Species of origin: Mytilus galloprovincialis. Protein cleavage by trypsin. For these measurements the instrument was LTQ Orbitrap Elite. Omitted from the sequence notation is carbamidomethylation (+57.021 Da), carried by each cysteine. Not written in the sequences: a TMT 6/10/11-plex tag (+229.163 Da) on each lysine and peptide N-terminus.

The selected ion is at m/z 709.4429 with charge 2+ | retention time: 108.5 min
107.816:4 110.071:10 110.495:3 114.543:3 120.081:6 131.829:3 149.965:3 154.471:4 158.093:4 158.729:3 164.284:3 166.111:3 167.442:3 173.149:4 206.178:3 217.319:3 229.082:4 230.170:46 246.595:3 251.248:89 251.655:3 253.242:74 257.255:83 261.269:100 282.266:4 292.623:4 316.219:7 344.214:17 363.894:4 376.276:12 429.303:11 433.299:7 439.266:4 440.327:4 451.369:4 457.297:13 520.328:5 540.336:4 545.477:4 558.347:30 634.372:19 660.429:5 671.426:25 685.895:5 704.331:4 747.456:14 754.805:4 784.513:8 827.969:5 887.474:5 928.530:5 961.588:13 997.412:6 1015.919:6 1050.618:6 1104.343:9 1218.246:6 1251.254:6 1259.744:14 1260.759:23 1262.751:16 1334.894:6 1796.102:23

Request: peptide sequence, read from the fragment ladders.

Taking the precursor at m/z 709.4429 with its charge of 2+, we get a neutral mass of 1416.871 Da.

y series, C-terminal residue first, counted from water plus a proton (19.018):
y1 376.276: +357.258 = K(+229.16)
y2 433.299: +57.023 = G
y3 520.328: +87.029 = S
y4 634.372: +114.044 = N
y5 747.456: +113.084 = L/I
y7 961.588: +214.132 = a gap that fits L/I + T (order open)
From: last y ion; to: whole peptide (MH+); difference: 456.29 = a gap that fits A + R, or L/I + N, or Q + V, after taking off the terminal +229.16 (order open)

b series (read from the N-terminus; start 1.007, a proton):
b1 344.214: +343.207 = N with the terminal +229.16
b2 457.297: +113.083 = L/I
b3 558.347: +101.050 = T
b4 671.426: +113.079 = L/I
b5 784.513: +113.087 = L/I

The matching peptide is NLTIINSGK; 1416.871 Da is its calculated mass. Caveat: nothing in these steps tells L from I.

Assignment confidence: high, 99%
Fragment annotation:
230.170,whole tag
558.347,b(3)
671.426,b(4)
634.372,y(4)
344.214,b(1)
747.456,y(5)
961.588,y(7)
457.297,b(2)
376.276,y(1)
429.303,a(2)
784.513,b(5)
316.219,a(1)
433.299,y(2)
520.328,y(3)
540.336,b(3)-H2O